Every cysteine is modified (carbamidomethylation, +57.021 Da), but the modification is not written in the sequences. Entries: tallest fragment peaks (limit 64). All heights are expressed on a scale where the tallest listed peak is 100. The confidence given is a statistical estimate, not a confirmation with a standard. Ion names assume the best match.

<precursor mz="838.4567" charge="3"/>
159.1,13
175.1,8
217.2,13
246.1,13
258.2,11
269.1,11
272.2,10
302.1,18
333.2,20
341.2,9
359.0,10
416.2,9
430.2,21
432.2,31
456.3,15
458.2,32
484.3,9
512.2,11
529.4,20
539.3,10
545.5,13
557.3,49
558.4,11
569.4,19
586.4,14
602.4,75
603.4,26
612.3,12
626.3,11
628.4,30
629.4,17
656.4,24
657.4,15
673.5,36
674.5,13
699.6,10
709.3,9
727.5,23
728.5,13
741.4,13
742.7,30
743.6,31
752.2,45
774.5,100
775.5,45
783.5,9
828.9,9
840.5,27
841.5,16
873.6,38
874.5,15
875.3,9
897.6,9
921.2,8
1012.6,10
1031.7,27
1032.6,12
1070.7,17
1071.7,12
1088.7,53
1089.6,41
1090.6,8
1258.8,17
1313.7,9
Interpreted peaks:
y1+ +R	175.1
y2+ +A	246.1
y3+ +S	333.2
y4+ +V	432.2
y5+ +I	545.5
y6+ +G	602.4
y7+ +A	673.5
y8+ +T	774.5
y9+ +V	873.6
y11+ +GT	1031.7
y12+ +G	1088.7
y14+ +GL	1258.8
y16++ +PF	752.2
b3+ +VGD	272.2
b4+ +W	458.2
b5+ +V	557.3
b6+ +V	656.4
b7+ +A	727.5
b8+ +I	840.5
b9+ +G	897.6
y12-H2O+	1070.7
b5-H2O+	539.3
a4+	430.2
a5+	529.4
b12++ or a6+	628.4
b19++ or y20-NH3++	921.2
Imm-W	159.1
b5+ M+1	558.4
y6+ M+1	603.4
y7+ M+1	674.5
b7+ M+1	728.5
y8+ M+1	775.5
b8+ M+1	841.5
y9+ M+1	874.5
y11+ M+1	1032.6
y12-H2O+ M+1	1071.7
y12+ M+1	1089.6
Leading candidate: VGDWVVAIGNPFGLGGTVTAGIVSAR
Match probability: 99%
PTMs: none
Formula: C114H181N31O33
Monoisotopic mass: 2512.3438 Da
Cleavages seen: 20 of 25
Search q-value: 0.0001

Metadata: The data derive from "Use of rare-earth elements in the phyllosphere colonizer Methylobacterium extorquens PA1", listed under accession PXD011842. The biological material was derived from Methylorubrum extorquens PA1. The sample: strain: PA1; material: bacterial cells. The peptides come from proteins digested with trypsin. Setup: Orbitrap Fusion, HCD. Fragment m/z values are accurate only to about 0.5.